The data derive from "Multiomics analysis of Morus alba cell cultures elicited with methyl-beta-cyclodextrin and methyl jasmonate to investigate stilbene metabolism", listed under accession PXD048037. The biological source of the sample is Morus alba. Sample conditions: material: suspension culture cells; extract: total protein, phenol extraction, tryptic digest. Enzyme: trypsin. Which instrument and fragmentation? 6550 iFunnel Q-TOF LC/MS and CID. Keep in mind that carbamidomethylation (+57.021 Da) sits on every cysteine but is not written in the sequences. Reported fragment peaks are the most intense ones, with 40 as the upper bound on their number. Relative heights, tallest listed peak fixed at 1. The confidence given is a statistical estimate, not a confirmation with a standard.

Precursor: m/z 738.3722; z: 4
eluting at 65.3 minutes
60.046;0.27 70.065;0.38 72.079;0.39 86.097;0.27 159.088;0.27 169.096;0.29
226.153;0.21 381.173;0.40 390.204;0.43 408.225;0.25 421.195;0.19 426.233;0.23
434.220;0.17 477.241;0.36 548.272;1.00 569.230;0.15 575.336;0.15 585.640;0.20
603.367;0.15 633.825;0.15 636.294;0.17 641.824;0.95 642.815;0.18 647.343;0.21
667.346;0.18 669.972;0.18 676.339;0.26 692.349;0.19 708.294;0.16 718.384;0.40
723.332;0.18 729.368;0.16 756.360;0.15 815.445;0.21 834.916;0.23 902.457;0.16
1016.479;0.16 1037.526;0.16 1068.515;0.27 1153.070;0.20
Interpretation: KPHTSTADLLTWSETPPADSPAVASGASR
Confidence: good, 90%
Mods: none | Precursor mass error: +4.4 ppm | Explained intensity: 66% | Bonds covered: 10 of 28 | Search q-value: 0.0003 | Stretches of unproven order: K1-P2, H3-E14, P16-D19, G26-R29
Peak labels:
390.20: y4+
477.24: y5+
548.27: y6+
647.34: y7+
718.38: y8+
815.45: y9+
408.23: y9++
902.46: y10+
641.82: y14++
692.35: y15++
226.15: b2+
834.92: b15++
1068.52: b20++
667.35: b12-H2O++
1016.48: b19-NH3++
169.10: int(PA)
426.23: int(PAVAS)
60.05: immonium S
70.07: immonium P
72.08: immonium V
86.10: immonium L/I